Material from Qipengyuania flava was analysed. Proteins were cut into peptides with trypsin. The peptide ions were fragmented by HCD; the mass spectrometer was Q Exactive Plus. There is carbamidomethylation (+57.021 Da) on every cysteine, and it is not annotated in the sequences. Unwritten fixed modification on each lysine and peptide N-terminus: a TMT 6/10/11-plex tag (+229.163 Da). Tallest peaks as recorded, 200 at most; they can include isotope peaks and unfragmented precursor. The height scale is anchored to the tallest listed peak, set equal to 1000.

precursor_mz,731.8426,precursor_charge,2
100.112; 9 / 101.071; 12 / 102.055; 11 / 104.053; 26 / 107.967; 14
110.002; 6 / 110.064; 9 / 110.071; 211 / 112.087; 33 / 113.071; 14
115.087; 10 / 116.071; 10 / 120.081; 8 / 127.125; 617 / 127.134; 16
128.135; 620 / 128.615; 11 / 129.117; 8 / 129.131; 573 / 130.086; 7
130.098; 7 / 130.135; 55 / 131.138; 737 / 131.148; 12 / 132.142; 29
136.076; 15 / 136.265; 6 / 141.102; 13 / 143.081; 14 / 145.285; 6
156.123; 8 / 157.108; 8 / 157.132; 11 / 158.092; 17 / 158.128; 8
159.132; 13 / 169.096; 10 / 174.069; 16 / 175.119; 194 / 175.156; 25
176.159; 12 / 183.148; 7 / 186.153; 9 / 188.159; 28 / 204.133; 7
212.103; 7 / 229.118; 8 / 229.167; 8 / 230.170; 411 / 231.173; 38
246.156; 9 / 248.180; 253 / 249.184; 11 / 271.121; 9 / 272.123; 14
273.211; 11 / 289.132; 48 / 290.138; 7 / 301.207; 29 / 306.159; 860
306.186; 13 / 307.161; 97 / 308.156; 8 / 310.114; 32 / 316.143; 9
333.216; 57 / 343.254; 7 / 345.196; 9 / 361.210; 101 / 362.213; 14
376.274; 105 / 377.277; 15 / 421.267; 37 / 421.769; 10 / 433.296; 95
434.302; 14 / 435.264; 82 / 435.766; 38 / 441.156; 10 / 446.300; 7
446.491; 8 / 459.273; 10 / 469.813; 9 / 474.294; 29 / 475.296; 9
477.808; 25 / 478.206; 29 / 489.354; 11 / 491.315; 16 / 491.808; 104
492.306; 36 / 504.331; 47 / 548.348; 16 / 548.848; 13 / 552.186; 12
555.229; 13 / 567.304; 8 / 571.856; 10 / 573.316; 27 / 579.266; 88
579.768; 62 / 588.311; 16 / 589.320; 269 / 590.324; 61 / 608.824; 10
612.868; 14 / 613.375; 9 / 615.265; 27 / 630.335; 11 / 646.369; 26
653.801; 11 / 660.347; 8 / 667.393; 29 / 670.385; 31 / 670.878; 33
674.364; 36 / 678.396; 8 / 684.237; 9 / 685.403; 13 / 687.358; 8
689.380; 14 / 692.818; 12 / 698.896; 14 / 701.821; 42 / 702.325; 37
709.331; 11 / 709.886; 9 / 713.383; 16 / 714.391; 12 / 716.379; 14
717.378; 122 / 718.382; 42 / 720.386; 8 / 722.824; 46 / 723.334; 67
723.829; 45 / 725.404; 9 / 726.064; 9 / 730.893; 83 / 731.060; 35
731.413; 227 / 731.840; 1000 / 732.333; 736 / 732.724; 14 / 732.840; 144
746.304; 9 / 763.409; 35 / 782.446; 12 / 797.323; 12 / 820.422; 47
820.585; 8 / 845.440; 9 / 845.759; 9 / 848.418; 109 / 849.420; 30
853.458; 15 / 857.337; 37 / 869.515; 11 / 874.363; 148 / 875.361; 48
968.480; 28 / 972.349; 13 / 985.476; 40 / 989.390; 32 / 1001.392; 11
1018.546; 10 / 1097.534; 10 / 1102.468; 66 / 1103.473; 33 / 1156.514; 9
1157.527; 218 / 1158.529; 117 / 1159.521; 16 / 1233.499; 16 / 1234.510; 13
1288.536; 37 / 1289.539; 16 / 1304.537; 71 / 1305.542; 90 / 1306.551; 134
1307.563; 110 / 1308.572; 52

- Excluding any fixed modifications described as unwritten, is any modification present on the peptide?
  No.

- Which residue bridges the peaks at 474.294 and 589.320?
  The match is aspartate (D): gap 115.026, residue mass 115.027.

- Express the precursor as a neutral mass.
  Result 1461.671 Da; calc: (m/z − 1.00728) × 2.

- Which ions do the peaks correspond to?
  - y1, 175.12
- y2, 306.16
- y4, 478.21
- y5, 615.27
- y6, 746.30
- y7, 874.36
- y8, 989.39
- y9, 1102.47
- b1, 361.21
- b2, 474.29
- b3, 589.32
- b4, 717.38
- b5, 848.42
- b6, 985.48
- b8, 1157.53
- b8 2+, 579.27
- y1-H2O, 157.11
- y1-NH3, 158.09
- y2-NH3, 289.13
- y7-NH3, 857.34
- a1, 333.22
- a2, 446.30
- a4, 689.38
- a5, 820.42
- precursor-NH3 2+, 723.33
- precursor 2+, 731.84
- int. LD, 229.12
- int. HGD, 310.11
- int. MHGD, 441.16
- imm Q, 101.07
- imm M, 104.05
- imm H, 110.07
- imm R-NH3, 112.09
- whole tag, 230.17
- tag reporter, 127.13
- tag reporter, 127.13
- tag reporter, 128.14
- tag reporter, 129.13
- tag reporter, 130.14
- tag reporter, 131.14
- tag reporter, 131.15
- tag reporter iso1, 132.14
- whole tag iso1, 231.17
- y2-NH3 iso1, 290.14
- y2 iso1, 307.16
- b1 iso1, 362.21
- b2 iso1, 475.30
- b8 2+ iso1, 579.77
- b3 iso1, 590.32
- b4 iso1, 718.38
- b5 iso1, 849.42
- y7 iso1, 875.36
- y9 iso1, 1103.47
- b8 iso1, 1158.53

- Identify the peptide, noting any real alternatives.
  MLDQMHGDMR
Estimated confidence: 0.99

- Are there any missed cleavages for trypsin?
  Count: 0.

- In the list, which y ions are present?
  y1, y2, y4, y5, y6, y7, y8 and y9.

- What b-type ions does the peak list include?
  b1, b2, b3, b4, b5, b6 and b8.